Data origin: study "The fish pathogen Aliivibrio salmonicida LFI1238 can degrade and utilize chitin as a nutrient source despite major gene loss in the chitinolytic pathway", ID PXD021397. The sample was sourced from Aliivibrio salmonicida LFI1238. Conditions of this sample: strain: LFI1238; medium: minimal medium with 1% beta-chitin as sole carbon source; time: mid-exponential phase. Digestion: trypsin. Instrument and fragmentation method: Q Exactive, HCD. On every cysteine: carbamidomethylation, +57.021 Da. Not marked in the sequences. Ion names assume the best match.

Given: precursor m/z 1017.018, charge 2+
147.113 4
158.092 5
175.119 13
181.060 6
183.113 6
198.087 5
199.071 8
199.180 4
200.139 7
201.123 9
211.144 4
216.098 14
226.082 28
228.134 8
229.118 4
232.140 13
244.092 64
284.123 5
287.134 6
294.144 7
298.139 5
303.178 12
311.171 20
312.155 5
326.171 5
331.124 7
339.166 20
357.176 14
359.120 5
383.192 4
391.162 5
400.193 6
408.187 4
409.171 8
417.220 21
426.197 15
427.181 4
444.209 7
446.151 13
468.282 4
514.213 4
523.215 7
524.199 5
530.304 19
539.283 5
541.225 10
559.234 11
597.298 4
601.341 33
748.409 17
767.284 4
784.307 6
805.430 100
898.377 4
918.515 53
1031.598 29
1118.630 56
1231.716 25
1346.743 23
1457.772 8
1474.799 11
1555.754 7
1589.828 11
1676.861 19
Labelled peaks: 175.119 is y1 +R, 232.140 is y2 +G, 303.178 is y3 +A, 417.220 is y4 +N, 530.304 is y5 +L, 601.341 is y6 +A, 748.409 is y7 +F, 805.430 is y8 +G, 918.515 is y9 +L, 1031.598 is y10 +L, 1118.630 is y11 +S, 1231.716 is y12 +L, 1346.743 is y13 +D, 1474.799 is y14 +Q, 1589.828 is y15 +D, 1676.861 is y16 +S, 244.092 is b2 +EN, 357.176 is b3 +I, 444.209 is b4 +S, 559.234 is b5 +D, 158.092 is y1-NH3, 400.193 is y4-NH3, 1457.772 is y14-NH3, 226.082 is b2-H2O, 339.166 is b3-H2O, 426.197 is b4-H2O, 427.181 is b4-NH3, 541.225 is b5-H2O, 784.307 is b7-H2O, 898.377 is b8-NH3, 216.098 is a2, 183.113 is internal IS-H2O, 200.139 is internal NI-CO, 201.123 is internal IS, 228.134 is internal NI, 229.118 is internal DL, 331.124 is internal SDQ, 359.120 is internal DQD, 446.151 is internal SDQD
Sequences that fit: {"ENISDQDLSLLGFALNAGR": "firm"}
Modified residues: none
Calculated monoisotopic mass: 2032.0225 Da
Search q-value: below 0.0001
Source protein: GTPase Der (der, B6EGZ1)
Species: Aliivibrio salmonicida